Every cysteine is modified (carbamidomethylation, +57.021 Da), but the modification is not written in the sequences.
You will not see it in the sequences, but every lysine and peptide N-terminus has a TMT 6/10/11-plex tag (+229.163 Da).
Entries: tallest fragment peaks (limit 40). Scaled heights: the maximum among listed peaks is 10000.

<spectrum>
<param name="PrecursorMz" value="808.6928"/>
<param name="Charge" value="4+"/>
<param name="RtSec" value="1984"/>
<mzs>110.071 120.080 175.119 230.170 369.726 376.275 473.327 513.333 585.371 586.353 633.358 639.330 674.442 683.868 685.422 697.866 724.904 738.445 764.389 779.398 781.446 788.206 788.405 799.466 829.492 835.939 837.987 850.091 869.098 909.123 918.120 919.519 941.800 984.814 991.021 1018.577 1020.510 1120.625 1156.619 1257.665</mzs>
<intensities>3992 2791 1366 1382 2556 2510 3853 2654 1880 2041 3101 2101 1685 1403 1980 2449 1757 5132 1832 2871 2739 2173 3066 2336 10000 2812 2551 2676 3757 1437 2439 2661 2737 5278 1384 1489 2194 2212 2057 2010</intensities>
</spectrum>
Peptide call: AWVVNLEDTHYIIGSAIGPHPFPTIVR (confidence 99%)
Calculated monoisotopic mass: 3230.7443 Da; Intensity explained: 50%; Cleavages seen: 13 of 26; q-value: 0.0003; From protein: Tryptophan synthase (CTHT_0000630, G0RYU7); Position in protein: 477-503; Taxon: Chaetomium thermophilum; Observed mass: 3230.742 Da; Stretches of unproven order: A1-V3, L6-D8, G14-I17, G18-H20, P21-F22, P23-V26
Ion assignments:
| m/z | ion |
|---|---|
| 829.492 | y7+ |
| 110.071 | Imm-H |
| 779.398 | b11++ |
| 835.939 | b12++ |
| 120.080 | Imm-F |
| 781.446 | y15++ |
| 919.519 | y17++ |
| 837.987 | y16++ |
| 697.866 | b10++ |
| 799.466 | b5+ |
| 1120.625 | y10+ |
| 1156.619 | b8+ |
| 586.353 | b3+ |
| 1257.665 | b9+ |
| 685.422 | b4+ |
| 585.371 | y5+ |
| 724.904 | y14++ |
| 991.021 | b16-H2O++ |
| 230.170 | whole tag |
| 175.119 | y1+ |

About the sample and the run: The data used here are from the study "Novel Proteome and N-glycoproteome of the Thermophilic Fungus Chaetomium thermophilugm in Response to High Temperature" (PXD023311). Derived from Thermochaetoides thermophila. Experimental condition: strain: CGMCC 3.17990; material: mycelium; medium: CCM medium; time: 3 days growth; temperature: 30, 50 and 55 °C mixed in one TMT set; fraction: 7. Digestion enzyme: trypsin. The mass spectrometer used was Q Exactive Plus, with HCD as the fragmentation method.